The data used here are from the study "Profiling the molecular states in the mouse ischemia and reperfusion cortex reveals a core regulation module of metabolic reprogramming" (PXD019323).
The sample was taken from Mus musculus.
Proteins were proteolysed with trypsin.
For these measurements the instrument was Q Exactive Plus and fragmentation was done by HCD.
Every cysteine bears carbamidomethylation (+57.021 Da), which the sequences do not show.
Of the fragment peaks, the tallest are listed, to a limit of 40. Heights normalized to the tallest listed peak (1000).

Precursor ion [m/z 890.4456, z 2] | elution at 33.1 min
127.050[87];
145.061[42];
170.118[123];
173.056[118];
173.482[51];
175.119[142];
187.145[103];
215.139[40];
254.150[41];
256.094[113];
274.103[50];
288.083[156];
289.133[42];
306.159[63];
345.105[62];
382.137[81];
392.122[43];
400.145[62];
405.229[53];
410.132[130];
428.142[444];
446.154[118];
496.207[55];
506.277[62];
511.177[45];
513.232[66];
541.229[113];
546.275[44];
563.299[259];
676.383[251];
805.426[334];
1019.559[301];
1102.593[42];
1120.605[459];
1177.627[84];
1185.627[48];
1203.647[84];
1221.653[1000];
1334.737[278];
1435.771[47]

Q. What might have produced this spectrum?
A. DGDGTITTK[hydroxyisobutyryl]ELGTVMR, strong, 90%

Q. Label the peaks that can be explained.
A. 1221.653 [y10]; 1120.605 [y9]; 428.142 [b5-18]; 805.426 [y7]; 1019.559 [y8]; 1334.737 [y11]; 563.299 [y5]; 676.383 [y6]; 288.083 [b3]; 175.119 [y1]; 446.154 [b5]; 173.056 [b2]; 541.229 [b6-18]; 256.094 [DGT-18 internal]; 187.145 [TI-28 internal]; 1203.647 [y10-18]; 306.159 [y2]; 345.105 [b4]; 506.277 [y4]; 405.229 [y3]; 274.103 [DGT internal]; 546.275 [y5-17]; 1102.593 [y9-18]; 145.061 [a2]; 289.133 [y2-17]; 215.139 [TI internal]

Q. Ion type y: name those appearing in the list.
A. y1, y2, y3, y4, y5, y6, y7, y8, y9, y10 and y11.

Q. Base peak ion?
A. That's y10 at m/z 1221.653, in other words the last 10 residues (TTKELGTVMR), charge 1+.

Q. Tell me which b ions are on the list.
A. b2, b3, b4 and b5.

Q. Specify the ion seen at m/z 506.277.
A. Peak m/z 506.277 -> y4: the last 4 residues (TVMR), charge 1+.